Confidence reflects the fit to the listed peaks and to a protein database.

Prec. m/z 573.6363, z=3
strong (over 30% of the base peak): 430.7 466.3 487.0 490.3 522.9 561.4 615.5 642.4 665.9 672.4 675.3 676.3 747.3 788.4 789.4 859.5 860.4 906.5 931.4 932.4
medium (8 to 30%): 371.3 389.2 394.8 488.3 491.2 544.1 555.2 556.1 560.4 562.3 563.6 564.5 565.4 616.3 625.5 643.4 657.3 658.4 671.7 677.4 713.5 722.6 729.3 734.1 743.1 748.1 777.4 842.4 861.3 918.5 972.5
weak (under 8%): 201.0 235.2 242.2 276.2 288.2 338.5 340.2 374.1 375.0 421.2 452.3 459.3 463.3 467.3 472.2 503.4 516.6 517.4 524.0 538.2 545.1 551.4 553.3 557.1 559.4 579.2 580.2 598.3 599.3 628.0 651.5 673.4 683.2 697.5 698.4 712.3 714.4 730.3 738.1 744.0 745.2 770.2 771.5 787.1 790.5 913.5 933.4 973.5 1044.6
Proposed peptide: YAADSAPALAINATIEK (0.99)
PTMs: none
Molecular formula: C76H123N19O26
Mass error: -0.9 ppm
Share of listed intensity explained: 62%
Bonds covered: 10 of 16
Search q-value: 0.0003
Stretches of unproven order: Y1-A2, A3-A6, P7-A8, E16-K17
Ion assignments:
- y6, 675.3
- b10++, 466.3
- b13++, 615.5
- b9++ or y8++, 430.7
- b11++, 522.9
- b10, 931.4
- y7, 788.4
- b9, 860.4
- y8, 859.5
- y4, 490.3
- y5, 561.4
- b8, 747.3
- b14++, 665.9
- y9++, 487.0
- y7 isotope, 789.4
- b10 isotope, 932.4
- b15-H2O++, 713.5
- y3, 389.2
- y7++, 394.8
- y15++, 743.1
- b9 isotope, 861.3
- y4 isotope, 491.2
- b8 isotope, 748.1
- b9-H2O or y8-NH3, 842.4
- b15++, 722.6
- y3-H2O, 371.3
- y9, 972.5
- b8-H2O, 729.3
- b8++, 374.1
- b11, 1044.6
- y2, 276.2
- b2, 235.2
- y9 isotope, 973.5
- b6, 579.2

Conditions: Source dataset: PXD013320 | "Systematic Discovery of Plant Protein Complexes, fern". Sample from Ceratopteris richardii. Sample conditions: run type: fraction series; material: frond extract; extract: native extract, size exclusion chromatography. The protease here was trypsin. What were the spectra measured on? Orbitrap Fusion. MS2 resolution: low (0.5 m/z tolerance).